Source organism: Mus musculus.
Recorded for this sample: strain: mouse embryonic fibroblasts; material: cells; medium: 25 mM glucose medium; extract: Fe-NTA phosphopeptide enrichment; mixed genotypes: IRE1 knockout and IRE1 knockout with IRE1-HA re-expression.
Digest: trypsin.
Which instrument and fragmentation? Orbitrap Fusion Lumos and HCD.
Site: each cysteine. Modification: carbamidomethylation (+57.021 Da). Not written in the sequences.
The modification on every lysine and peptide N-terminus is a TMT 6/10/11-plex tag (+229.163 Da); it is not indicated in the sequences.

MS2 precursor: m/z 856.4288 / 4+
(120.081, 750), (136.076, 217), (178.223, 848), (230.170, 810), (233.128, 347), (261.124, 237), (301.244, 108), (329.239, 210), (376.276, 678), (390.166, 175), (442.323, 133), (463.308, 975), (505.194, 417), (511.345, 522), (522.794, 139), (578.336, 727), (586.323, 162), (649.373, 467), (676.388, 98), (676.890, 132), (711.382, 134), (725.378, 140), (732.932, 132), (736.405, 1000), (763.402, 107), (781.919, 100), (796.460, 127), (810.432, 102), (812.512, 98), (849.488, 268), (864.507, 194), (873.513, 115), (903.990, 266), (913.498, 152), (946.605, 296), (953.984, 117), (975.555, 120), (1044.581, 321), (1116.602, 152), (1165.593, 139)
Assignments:
y1+	376.28
y2+	463.31
y3+	578.34
y4+	649.37
y5+	736.41
y6+	849.49
b1+	329.24
b2+	442.32
b6+	975.56
b10++	725.38
b11++	781.92
b12++	810.43
b3-H3PO4+	511.35
b7-H3PO4+	1044.58
b7-H3PO4++	522.79
b10-H3PO4++	676.39
b11-H3PO4++	732.93
a1+	301.24
internal PY-CO	233.13
internal PY	261.12
internal PYE	390.17
internal PYED	505.19
imm(F)	120.08
imm(Y)	136.08
intact tag	230.17
b10-H3PO4++ iso1	676.89
Best match: VLS[Phospho]PLRS[Phospho]PPLLGSESPYEDFLSADSK
Conf.: 0.99
Modifications: phosphorylation on S3 and phosphorylation on S7; Formula: C142[13C]8H240N32[15N]2O52P2; Theoretical neutral mass: 3421.6865 Da; Intensity explained: 76%; Cleavages seen: 12 of 25; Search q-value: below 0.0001; Stretches of unproven order: S3-R6, S7-L10, S13-F20